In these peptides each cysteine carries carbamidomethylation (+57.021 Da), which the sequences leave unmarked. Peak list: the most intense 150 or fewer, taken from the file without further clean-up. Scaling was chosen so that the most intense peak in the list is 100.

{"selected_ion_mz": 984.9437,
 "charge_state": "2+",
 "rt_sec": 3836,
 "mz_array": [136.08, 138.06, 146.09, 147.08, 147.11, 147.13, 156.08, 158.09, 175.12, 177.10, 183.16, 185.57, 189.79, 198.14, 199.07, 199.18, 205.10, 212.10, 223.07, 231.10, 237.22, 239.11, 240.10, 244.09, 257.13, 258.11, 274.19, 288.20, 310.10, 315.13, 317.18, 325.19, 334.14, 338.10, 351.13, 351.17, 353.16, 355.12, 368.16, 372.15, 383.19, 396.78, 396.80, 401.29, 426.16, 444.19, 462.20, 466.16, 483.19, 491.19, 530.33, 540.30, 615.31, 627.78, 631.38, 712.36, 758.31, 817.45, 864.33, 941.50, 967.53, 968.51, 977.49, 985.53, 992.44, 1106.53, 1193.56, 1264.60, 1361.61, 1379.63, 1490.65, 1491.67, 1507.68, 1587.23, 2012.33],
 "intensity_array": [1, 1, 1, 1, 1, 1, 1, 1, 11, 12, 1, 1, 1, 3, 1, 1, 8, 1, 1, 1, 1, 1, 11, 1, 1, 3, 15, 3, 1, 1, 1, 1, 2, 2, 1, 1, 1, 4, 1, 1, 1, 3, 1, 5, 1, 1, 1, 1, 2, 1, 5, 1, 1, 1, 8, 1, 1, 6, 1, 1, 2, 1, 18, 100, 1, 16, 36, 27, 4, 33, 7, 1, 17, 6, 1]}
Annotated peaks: 175.12: y1 +R | 288.20: y2 +I | 401.29: y3 +L | 530.33: y4 +E | 631.38: y5 +T | 817.45: y6 +W | 977.49: y7 +C | 1106.53: y8 +E | 1193.56: y9 +S | 1264.60: y10 +A | 1379.63: y11 +D | 1507.68: y12 +Q | 205.10: b2 +GF | 334.14: b3 +E | 462.20: b4 +Q | 158.09: y1-NH3 | 1361.61: y11-H2O | 1490.65: y12-NH3 | 444.19: b4-H2O | 758.31: b7-H2O | 177.10: a2 | 231.10: internal TE | 240.10: internal EQ-H2O | 244.09: internal QD | 257.13: internal QQ | 258.11: internal EQ | 315.13: internal QDA | 372.15: internal QQD
Possible peptides:
* GFEQQDASECWTELIR (near certain)
PTMs: only the fixed ones
Precursor mass error: +2.3 ppm
Matched intensity: 59%
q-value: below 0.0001
Source protein: Ubiquitin carboxyl-terminal hydrolase (A0A3Q0KII8)
Order not shown by the fragments: G1-F2

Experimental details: The biological material was derived from Schistosoma mansoni. The sample: material: esophageal fragment; time: adult, 45 days after mouse infection. Digested with trypsin.